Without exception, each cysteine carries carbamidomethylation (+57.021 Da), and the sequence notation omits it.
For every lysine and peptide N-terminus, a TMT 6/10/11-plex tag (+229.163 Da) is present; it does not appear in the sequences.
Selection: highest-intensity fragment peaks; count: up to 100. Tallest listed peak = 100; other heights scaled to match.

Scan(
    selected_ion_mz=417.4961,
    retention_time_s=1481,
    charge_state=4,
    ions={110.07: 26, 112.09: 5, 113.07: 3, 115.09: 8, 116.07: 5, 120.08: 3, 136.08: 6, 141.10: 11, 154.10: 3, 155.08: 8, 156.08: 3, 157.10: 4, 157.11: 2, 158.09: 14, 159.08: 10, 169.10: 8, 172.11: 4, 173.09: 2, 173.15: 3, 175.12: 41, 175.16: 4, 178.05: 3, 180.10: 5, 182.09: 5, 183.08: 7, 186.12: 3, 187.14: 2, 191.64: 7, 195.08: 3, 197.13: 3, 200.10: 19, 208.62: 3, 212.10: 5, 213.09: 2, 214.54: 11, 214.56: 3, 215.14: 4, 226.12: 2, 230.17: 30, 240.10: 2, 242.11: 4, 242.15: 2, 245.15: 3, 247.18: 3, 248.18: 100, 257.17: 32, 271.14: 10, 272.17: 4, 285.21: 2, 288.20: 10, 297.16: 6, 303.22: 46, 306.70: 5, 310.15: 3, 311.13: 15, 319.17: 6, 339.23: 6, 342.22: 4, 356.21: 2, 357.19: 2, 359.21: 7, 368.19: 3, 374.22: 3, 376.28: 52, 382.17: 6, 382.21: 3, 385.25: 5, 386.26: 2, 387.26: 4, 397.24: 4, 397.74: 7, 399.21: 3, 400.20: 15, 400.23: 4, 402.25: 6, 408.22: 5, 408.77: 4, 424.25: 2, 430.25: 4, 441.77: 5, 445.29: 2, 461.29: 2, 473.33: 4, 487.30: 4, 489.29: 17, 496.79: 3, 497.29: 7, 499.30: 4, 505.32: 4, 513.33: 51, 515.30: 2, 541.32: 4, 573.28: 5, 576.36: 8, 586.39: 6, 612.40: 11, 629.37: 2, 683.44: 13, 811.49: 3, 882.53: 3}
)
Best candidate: SATPAQAQAVHK
Estimated probability: 0.99
Formula: C67[13C]8H125N19[15N]2O21
Monoisotopic mass: 1665.9568 Da
Precursor error: -0.9 ppm
Share of listed intensity explained: 34%
Bonds covered: 8 of 11
Measured neutral mass: 1665.955 Da
Residues the ladder does not order: S1-T3, A5-Q6
Labelled peaks: immonium H 110.07, tag ion 230.17, y2^2+ 257.17, AQA internal 271.14, PAQ internal 297.16, y3^2+ 306.70, y4^2+ 342.22, PAQA internal 368.19, y1 376.28, y5-NH3^2+ 397.74, y6^2+ 441.77, a3 461.29, b3 489.29, y7-NH3^2+ 497.29, y2 513.33, y8^2+ 541.32, y3 612.40, y4 683.44, y5 811.49, y6 882.53

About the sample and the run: Digestion protease: trypsin.